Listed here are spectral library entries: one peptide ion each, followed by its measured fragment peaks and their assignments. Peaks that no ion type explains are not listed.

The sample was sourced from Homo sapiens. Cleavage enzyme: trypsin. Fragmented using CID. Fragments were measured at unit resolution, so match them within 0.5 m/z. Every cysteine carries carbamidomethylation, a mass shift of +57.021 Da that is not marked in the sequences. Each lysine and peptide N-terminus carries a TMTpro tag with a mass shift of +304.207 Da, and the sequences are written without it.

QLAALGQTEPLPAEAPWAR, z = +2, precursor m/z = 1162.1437
1. mass 405.36 intensity 5 assignment a1
2. mass 433.34 intensity 28 assignment b1
3. mass 529.37 intensity 22 assignment y4
4. mass 546.41 intensity 26 assignment b2
5. mass 600.37 intensity 40 assignment y5
6. mass 601.28 intensity 5 assignment y5 M+1
7. mass 617.48 intensity 45 assignment b3
8. mass 688.51 intensity 52 assignment b4
9. mass 689.43 intensity 5 assignment b4 M+1
10. mass 729.48 intensity 8 assignment y6
11. mass 773.59 intensity 6 assignment a5
12. mass 800.62 intensity 6 assignment y7
13. mass 801.61 intensity 52 assignment b5
14. mass 802.68 intensity 6 assignment b5 M+1
15. mass 858.68 intensity 15 assignment b6
16. mass 897.54 intensity 76 assignment y8
17. mass 898.52 intensity 15 assignment y8 M+1
18. mass 986.69 intensity 29 assignment b7
19. mass 987.73 intensity 5 assignment b7 M+1
20. mass 1069.79 intensity 6 assignment b8-H2O
21. mass 1087.75 intensity 21 assignment b8
22. mass 1107.70 intensity 100 assignment y10
23. mass 1108.73 intensity 27 assignment y10 M+1
24. mass 1198.79 intensity 13 assignment b9-H2O
25. mass 1216.82 intensity 67 assignment b9
26. mass 1217.82 intensity 10 assignment b9 M+1
27. mass 1236.80 intensity 25 assignment y11
28. mass 1237.74 intensity 8 assignment y11 M+1
29. mass 1313.92 intensity 6 assignment b10
30. mass 1337.85 intensity 32 assignment y12
31. mass 1338.85 intensity 7 assignment y12 M+1
32. mass 1427.01 intensity 54 assignment b11
33. mass 1427.99 intensity 10 assignment b11 M+1
34. mass 1465.89 intensity 10 assignment y13
35. mass 1522.90 intensity 91 assignment y14
36. mass 1595.04 intensity 5 assignment b13
37. mass 1636.02 intensity 35 assignment y15
38. mass 1637.08 intensity 8 assignment y15 M+1
39. mass 1707.08 intensity 33 assignment y16
40. mass 1708.06 intensity 14 assignment y16 M+1
41. mass 1724.12 intensity 25 assignment b14
42. mass 1725.20 intensity 5 assignment b14 M+1
43. mass 1778.08 intensity 28 assignment y17 or b15-NH3
44. mass 1795.18 intensity 16 assignment b15
45. mass 1891.14 intensity 20 assignment y18
Estimated confidence: 99%

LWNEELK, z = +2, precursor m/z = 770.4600
1. mass 390.32 intensity 21 assignment a1
2. mass 418.33 intensity 71 assignment b1
3. mass 451.42 intensity 77 assignment y1
4. mass 564.49 intensity 57 assignment y2
5. mass 604.49 intensity 40 assignment b2
6. mass 693.61 intensity 30 assignment y3
7. mass 718.63 intensity 22 assignment b3
8. mass 761.44 intensity 29 assignment parent-H2O^2
9. mass 822.53 intensity 20 assignment y4
10. mass 847.57 intensity 31 assignment b4
11. mass 848.70 intensity 12 assignment b4 M+1
12. mass 936.66 intensity 48 assignment y5
13. mass 937.59 intensity 20 assignment y5 M+1
14. mass 976.63 intensity 58 assignment b5
15. mass 1089.70 intensity 62 assignment b6
16. mass 1090.68 intensity 19 assignment b6 M+1
17. mass 1122.69 intensity 100 assignment y6
18. mass 1123.67 intensity 37 assignment y6 M+1
Estimated confidence: 99%

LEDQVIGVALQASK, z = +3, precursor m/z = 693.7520
1. mass 451.35 intensity 31 assignment y1
2. mass 452.44 intensity 6 assignment y1 M+1
3. mass 530.55 intensity 10 assignment b7^2 or y8-H2O^2
4. mass 538.41 intensity 33 assignment y2
5. mass 580.01 intensity 16 assignment b8^2
6. mass 609.41 intensity 18 assignment y3
7. mass 610.41 intensity 5 assignment y3 M+1
8. mass 615.55 intensity 36 assignment b9^2
9. mass 672.15 intensity 27 assignment b10^2
10. mass 736.05 intensity 3 assignment b11^2
11. mass 737.48 intensity 7 assignment y4
12. mass 738.56 intensity 2 assignment y4 M+1
13. mass 771.73 intensity 100 assignment b12^2
14. mass 815.34 intensity 26 assignment b13^2
15. mass 850.54 intensity 4 assignment y5
16. mass 851.54 intensity 2 assignment y5 M+1
17. mass 889.45 intensity 3 assignment b5
18. mass 1003.60 intensity 2 assignment y7-NH3
19. mass 1158.80 intensity 4 assignment b8
20. mass 1159.71 intensity 2 assignment b8 M+1
Estimated confidence: 99%

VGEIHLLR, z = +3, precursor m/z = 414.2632
1. mass 175.25 intensity 6 assignment y1
2. mass 269.84 intensity 78 assignment y4^2
3. mass 288.29 intensity 19 assignment y2
4. mass 326.52 intensity 100 assignment y5^2
5. mass 401.38 intensity 57 assignment y3
6. mass 402.36 intensity 19 assignment y3 M+1
7. mass 404.37 intensity 9 assignment b1
8. mass 405.45 intensity 2 assignment b1 M+1
9. mass 408.57 intensity 22 assignment parent-H2O^3
10. mass 420.97 intensity 18 assignment b5^2
11. mass 461.43 intensity 6 assignment b2
12. mass 462.37 intensity 1 assignment b2 M+1
13. mass 477.52 intensity 12 assignment b6^2
14. mass 538.44 intensity 39 assignment y4
15. mass 539.47 intensity 14 assignment y4 M+1
16. mass 562.43 intensity 3 assignment a3
17. mass 590.45 intensity 81 assignment b3
18. mass 591.43 intensity 23 assignment b3 M+1
19. mass 651.51 intensity 4 assignment y5
20. mass 703.52 intensity 32 assignment b4
21. mass 704.49 intensity 15 assignment b4 M+1
22. mass 837.60 intensity 4 assignment y7
Estimated confidence: 99%